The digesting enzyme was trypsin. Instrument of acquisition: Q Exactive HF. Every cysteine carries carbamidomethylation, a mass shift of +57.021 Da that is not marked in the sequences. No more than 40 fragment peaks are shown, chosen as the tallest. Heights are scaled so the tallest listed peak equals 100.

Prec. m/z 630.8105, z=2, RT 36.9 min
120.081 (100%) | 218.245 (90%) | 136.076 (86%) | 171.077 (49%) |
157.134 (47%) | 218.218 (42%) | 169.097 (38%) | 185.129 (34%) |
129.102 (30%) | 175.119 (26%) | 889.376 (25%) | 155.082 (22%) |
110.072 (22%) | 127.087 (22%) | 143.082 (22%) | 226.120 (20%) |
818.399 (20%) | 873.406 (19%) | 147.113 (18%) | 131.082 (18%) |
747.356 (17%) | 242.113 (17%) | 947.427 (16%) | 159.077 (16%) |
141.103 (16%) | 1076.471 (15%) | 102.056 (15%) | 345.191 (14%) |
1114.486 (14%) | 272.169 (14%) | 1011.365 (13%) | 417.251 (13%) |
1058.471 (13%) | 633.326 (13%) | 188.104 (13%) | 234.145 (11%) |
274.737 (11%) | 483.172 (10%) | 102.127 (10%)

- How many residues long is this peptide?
  11 amino acid residues.

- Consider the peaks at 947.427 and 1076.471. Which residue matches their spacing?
  Peak-to-peak difference 129.044; matches glutamate (E), residue mass 129.043.

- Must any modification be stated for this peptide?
  No, there is none to report.

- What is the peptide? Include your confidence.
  {"ALEEANSELER": 0.99}

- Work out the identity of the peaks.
  y1: 175.119
y3: 417.251
y5: 633.326
y6: 747.356
y7: 818.399
y8: 947.427
y9: 1076.471
b2: 185.129
y9-H2O: 1058.471
a2: 157.134
E immonium: 102.056